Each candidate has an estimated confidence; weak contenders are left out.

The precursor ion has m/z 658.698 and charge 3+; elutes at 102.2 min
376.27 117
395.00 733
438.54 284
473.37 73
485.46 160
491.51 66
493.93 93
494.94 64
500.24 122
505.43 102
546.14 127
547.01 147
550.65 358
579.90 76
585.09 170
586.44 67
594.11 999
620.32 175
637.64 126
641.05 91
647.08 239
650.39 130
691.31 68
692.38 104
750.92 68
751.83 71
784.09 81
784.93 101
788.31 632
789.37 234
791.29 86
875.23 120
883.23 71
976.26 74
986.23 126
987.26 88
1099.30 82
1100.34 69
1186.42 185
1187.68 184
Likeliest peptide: [TMT6plex]-GVVTN[Deamidated]GLDLSPADEK[TMT6plex]
How sure: 0.90
Mods: a TMT 6/10/11-plex tag on the N-terminus, deamidation on N5 and a TMT 6/10/11-plex tag on K15 | Formula: C80[13C]8H146N18[15N]2O30 | Cleavages seen: 9 of 14 | Protein: Neurofilament medium polypeptide (NEFM, P07197) | Precursor neutral mass: 1973.072 Da
Fragment ions:
- y1, 376.27
- y2, 505.43
- y3, 620.32
- y4, 691.31
- y5, 788.31
- y5^2, 395.00
- y6, 875.23
- y10^2, 637.64
- b4, 586.44
- b8^2, 493.93
- b9^2, 550.65
- b10, 1186.42
- b10^2, 594.11
- y5 iso1, 789.37

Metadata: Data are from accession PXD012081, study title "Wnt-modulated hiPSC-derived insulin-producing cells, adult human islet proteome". The sample was taken from Homo sapiens. Experimental condition: run type: fraction series; material: hiPSC-derived pancreatic endocrine cells and adult pancreatic islets (mixed in TMT pool); extract: basic pH reversed-phase peptide fraction. Proteins were subjected to digestion with trypsin. Instrument: Orbitrap Fusion (fragmentation by CID). Fragment masses are of low resolution, good to about 0.5 m/z.